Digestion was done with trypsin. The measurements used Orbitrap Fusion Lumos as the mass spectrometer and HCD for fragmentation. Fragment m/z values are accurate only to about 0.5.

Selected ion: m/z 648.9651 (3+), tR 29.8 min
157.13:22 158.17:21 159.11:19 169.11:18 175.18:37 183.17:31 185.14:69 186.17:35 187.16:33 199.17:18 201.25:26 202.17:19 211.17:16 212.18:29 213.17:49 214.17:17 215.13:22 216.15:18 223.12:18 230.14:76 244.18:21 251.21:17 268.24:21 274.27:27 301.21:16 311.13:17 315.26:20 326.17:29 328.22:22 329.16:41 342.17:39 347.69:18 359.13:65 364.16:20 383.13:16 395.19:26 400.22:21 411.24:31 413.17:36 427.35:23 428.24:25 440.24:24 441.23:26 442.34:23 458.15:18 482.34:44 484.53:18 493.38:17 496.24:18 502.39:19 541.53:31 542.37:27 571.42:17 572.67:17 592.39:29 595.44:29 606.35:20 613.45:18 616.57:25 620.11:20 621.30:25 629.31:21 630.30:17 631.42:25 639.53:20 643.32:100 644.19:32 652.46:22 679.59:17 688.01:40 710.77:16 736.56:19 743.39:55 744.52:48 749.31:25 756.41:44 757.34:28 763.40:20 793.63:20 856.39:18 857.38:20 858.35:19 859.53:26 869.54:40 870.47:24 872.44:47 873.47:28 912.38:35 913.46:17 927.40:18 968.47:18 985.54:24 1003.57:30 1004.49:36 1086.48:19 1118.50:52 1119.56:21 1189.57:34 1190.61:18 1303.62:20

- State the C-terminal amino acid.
  Residue: arginine (R).

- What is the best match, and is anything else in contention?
  DNEVLANADMENFAHVR
ID confidence: secure, 99%

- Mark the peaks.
  643.32 precursor-H2O+++, 230.14 b2, 359.13 b3, 743.39 y6, 1118.50 y9, 872.44 y7, 482.34 y4, 756.41 b7, 688.01 y12++, 175.18 y1, 1189.57 y10, 411.24 y3, 1003.57 y8, 595.44 y10++, 873.47 y7 isotope, 274.27 y2, 441.23 b4-NH3, 440.24 b4-H2O, 652.46 y11++, 157.13 y1-H2O, 1119.56 y9 isotope, 629.31 y5, 315.26 y5++, 1303.62 y11, 502.39 y8++, 458.15 b4, 1190.61 y10 isotope, 571.42 b5

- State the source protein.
  Leucine-rich repeats and immunoglobulin-like domains protein 1 (Lrig1, P70193), residues 535 to 551.

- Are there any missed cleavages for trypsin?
  Missed cleavages: none.